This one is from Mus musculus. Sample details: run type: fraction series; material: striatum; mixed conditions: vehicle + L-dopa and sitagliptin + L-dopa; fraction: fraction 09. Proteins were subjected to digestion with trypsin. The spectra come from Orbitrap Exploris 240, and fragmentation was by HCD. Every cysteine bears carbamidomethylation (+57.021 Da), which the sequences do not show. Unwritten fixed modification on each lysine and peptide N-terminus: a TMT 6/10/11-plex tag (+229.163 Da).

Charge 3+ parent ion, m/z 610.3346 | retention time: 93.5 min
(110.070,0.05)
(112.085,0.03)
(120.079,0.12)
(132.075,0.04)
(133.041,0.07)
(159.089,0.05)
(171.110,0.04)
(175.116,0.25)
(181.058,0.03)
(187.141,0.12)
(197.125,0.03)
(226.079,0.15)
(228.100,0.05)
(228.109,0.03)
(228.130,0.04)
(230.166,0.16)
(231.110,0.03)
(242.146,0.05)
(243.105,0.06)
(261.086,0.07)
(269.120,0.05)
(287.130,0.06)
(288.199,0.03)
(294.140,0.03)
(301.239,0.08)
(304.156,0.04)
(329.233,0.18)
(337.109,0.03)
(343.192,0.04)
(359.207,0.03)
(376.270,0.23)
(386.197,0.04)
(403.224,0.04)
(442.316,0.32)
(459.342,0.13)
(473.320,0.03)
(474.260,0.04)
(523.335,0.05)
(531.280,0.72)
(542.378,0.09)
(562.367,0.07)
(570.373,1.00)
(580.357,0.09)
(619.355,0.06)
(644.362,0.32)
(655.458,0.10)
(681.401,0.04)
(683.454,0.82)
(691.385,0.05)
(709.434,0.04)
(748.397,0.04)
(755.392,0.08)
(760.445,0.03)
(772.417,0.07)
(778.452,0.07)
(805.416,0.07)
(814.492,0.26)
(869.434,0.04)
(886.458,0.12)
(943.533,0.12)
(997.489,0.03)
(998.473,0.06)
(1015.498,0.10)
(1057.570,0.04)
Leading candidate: VLQLMENQIGAVER
Chance of being right: 0.99
Molecular formula: C76[13C]4H138N21[15N]O24S | Monoisotopic mass: 1828.0080 Da | Intensity explained: 73% | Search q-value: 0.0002 | Protein match: Slit homolog 1 protein (Slit1, Q80TR4) | Organism: Mus musculus
Fragment annotation: 570.37 b3, 683.45 b4, 531.28 y5, 644.36 y6, 442.32 b2, 814.49 b5, 175.12 y1, 329.23 b1, 230.17 whole tag, 943.53 b6, 886.46 y8, 1015.50 y9, 655.46 a4, 542.38 a3, 755.39 y7-NH3, 301.24 a1, 261.09 internal-ME, 772.42 y7, 998.47 y9-NH3, 287.13 y2-NH3, 243.11 internal-NQ, 242.15 internal-LQ, 403.22 y3, 386.20 y3-NH3, 869.43 y8-NH3, 228.13 internal-GAV, 304.16 y2, 474.26 y4, 1057.57 b7, 171.11 internal-IG, 997.49 y9-H2O, 112.09 imm. R-NH3